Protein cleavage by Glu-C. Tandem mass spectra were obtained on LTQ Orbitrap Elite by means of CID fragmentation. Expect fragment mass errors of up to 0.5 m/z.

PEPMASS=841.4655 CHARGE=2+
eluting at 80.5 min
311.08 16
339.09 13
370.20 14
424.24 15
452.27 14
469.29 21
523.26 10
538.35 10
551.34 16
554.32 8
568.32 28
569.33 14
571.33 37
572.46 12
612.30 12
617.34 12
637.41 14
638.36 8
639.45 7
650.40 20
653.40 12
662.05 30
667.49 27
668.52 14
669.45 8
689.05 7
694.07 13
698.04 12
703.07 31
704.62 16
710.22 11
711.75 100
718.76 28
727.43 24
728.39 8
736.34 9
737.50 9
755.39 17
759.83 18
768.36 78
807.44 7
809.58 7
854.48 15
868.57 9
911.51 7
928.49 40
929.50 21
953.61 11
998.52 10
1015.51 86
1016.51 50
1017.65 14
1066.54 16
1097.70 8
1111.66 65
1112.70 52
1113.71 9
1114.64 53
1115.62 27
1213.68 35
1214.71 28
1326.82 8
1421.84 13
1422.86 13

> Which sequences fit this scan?
VNAAIVVSSNRPNVLE
Probability correct: 0.99

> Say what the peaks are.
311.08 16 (unknown)
339.09 13 (b4-NH3)
370.20 14 (unknown)
424.24 15 (unknown)
452.27 14 (b5-NH3)
469.29 21 (b5)
523.26 10 (unknown)
538.35 10 (unknown)
551.34 16 (b6-NH3)
554.32 8 (y5-NH3)
568.32 28 (b6)
569.33 14 (b6 isotope)
571.33 37 (y5)
572.46 12 (y5 isotope)
612.30 12 (unknown)
617.34 12 (unknown)
637.41 14 (unknown)
638.36 8 (unknown)
639.45 7 (unknown)
650.40 20 (b7-NH3)
653.40 12 (unknown)
662.05 30 (b13^2)
667.49 27 (b7)
668.52 14 (b7 isotope)
669.45 8 (unknown)
689.05 7 (unknown)
694.07 13 (unknown)
698.04 12 (unknown)
703.07 31 (unknown)
704.62 16 (unknown)
710.22 11 (unknown)
711.75 100 (b14^2)
718.76 28 (unknown)
727.43 24 (y6)
728.39 8 (y6 isotope)
736.34 9 (unknown)
737.50 9 (unknown)
755.39 17 (unknown)
759.83 18 (unknown)
768.36 78 (unknown)
807.44 7 (unknown)
809.58 7 (unknown)
854.48 15 (unknown)
868.57 9 (unknown)
911.51 7 (y8-NH3)
928.49 40 (y8)
929.50 21 (y8 isotope)
953.61 11 (unknown)
998.52 10 (y9-NH3)
1015.51 86 (y9)
1016.51 50 (y9 isotope)
1017.65 14 (unknown)
1066.54 16 (unknown)
1097.70 8 (y10-NH3)
1111.66 65 (b11)
1112.70 52 (b11 isotope)
1113.71 9 (unknown)
1114.64 53 (y10)
1115.62 27 (y10 isotope)
1213.68 35 (y11)
1214.71 28 (y11 isotope)
1326.82 8 (y12)
1421.84 13 (b14)
1422.86 13 (b14 isotope)

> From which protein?
Probable phosphoserine phosphatase (SPBC3H7.07c, O74382), residues 2 to 17.

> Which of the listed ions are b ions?
b5, b6, b7, b11, b13 and b14.